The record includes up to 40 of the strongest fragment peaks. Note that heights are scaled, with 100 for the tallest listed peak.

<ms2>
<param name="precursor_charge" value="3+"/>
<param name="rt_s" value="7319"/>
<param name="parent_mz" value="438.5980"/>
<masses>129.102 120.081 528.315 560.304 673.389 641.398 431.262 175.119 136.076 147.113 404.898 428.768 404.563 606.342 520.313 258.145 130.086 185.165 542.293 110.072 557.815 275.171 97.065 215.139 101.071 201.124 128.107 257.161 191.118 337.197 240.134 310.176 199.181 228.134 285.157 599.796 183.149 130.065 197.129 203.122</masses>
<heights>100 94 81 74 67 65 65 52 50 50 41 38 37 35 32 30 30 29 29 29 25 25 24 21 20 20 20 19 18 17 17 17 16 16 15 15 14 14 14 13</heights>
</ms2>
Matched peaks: y1+ = 147.113 | y2+ = 275.171 | y4+ = 431.262 | y5+ = 560.304 | y6+ = 673.389 | y6++ = 337.197 | b5+ = 528.315 | b6+ = 641.398 | b10++ = 520.313 | y1-H2O+ = 129.102 | y1-NH3+ = 130.086 | y2-H2O+ = 257.161 | y2-NH3+ = 258.145 | y5-H2O+ = 542.293 | int. LT-H2O = 197.129 | int. LT = 215.139 | int. VQ = 228.134 | int. GVQ = 285.157 | imm(Q) = 101.071
Possible peptides:
1. NKLTAIIEGVQK	0.98
Precursor mass error: +0.5 ppm | Bonds covered: 6 of 11 | Observed mass: 1312.772 Da | Residues the ladder does not order: N1-A5, G9-V10

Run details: The biological material was derived from Drosophila melanogaster. Proteolytic enzyme: trypsin. For these measurements the instrument was Q Exactive Plus and fragmentation was done by HCD.